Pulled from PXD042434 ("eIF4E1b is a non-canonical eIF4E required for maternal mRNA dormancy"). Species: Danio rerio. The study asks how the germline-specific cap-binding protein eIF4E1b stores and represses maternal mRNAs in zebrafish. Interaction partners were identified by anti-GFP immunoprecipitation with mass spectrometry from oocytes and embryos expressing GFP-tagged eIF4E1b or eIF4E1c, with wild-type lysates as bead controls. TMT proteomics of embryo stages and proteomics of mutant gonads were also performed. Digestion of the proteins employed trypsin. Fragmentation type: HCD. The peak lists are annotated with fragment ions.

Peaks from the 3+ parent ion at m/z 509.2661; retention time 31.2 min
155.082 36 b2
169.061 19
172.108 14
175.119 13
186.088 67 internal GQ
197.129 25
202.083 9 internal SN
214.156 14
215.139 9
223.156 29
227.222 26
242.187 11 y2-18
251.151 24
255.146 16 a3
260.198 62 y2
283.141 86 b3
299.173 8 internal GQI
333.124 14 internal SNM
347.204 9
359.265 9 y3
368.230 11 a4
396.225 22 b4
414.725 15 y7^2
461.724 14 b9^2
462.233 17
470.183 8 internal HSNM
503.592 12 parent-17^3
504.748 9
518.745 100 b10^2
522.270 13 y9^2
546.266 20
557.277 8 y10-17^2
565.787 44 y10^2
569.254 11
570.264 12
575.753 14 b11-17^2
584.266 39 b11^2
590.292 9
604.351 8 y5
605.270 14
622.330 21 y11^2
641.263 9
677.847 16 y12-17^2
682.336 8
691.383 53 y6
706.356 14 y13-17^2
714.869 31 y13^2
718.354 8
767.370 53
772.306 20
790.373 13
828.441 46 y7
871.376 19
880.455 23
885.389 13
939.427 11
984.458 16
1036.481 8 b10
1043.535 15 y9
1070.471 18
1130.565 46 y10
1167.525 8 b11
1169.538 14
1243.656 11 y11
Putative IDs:
1) PGQISSQHSNMVLK (prob. 0.99)
Modified residues: none
Chemical formula: C64H108N20O21S
Monoisotopic mass: 1524.7719 Da
Error: +3.0 ppm
Bond coverage: 11 of 13
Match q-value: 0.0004
Protein match: Uncharacterized protein isoform X1 (LOC137489063, A0AC58IMU1)
Position in protein: 5363-5376
Taxon: Danio rerio
Neutral mass: 1524.776 Da